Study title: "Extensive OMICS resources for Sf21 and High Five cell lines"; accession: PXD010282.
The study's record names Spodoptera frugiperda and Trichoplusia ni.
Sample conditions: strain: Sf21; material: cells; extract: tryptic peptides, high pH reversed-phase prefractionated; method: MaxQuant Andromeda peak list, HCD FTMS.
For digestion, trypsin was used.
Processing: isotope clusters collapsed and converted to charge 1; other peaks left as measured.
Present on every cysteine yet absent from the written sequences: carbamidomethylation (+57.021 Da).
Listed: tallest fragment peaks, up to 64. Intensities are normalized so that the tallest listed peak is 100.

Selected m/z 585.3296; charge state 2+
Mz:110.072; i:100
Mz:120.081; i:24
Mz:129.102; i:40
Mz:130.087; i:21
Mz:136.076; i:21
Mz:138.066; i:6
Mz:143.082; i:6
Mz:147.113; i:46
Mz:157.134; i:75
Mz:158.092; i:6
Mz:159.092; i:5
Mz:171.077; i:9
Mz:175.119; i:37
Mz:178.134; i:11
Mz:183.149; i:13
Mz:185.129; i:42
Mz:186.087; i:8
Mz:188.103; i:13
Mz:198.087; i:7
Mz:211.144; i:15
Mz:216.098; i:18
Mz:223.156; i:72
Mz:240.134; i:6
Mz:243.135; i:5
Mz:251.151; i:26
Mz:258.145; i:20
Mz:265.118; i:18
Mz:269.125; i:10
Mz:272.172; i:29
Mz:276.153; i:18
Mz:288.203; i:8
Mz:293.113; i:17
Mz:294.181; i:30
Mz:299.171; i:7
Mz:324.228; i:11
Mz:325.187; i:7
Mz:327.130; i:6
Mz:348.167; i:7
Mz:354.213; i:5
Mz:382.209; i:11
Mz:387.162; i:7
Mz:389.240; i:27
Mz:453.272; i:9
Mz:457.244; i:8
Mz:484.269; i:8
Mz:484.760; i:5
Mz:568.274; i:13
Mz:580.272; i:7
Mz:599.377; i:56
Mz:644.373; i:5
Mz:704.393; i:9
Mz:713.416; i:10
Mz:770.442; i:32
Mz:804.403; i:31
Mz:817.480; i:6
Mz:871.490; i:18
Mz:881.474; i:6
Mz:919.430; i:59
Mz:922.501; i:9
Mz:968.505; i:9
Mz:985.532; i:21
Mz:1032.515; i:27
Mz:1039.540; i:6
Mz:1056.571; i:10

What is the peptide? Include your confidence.
LANTGNPIIEK (99%)

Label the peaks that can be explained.
129.102 (y1-18), 130.087 (y1-17), 147.113 (y1), 157.134 (a2), 185.129 (b2), 258.145 (y2-18), 269.125 (GNP internal), 276.153 (y2), 299.171 (b3), 324.228 (PII internal), 325.187 (NPI internal), 382.209 (b4-18), 387.162 (NTGN internal), 389.240 (y3), 453.272 (PIIE internal), 457.244 (b5), 484.269 (y9-18^2), 484.760 (y9-17^2), 599.377 (y5), 713.416 (y6), 770.442 (y7), 871.490 (y8), 968.505 (y9-17), 985.532 (y9), 1039.540 (y10-17), 1056.571 (y10)

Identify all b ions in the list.
b2, b3 and b5.

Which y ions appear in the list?
y1, y2, y3, y5, y6, y7, y8, y9 and y10.

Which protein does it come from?
Plastin-2 (LOC118280711, A0A9R0DXQ2, Spodoptera frugiperda), residues 512 to 522 (other genes whose proteins hold it: 1).

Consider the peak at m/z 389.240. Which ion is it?
m/z 389.240 is assigned as y3, that is, the last 3 residues (IEK), charge 1+.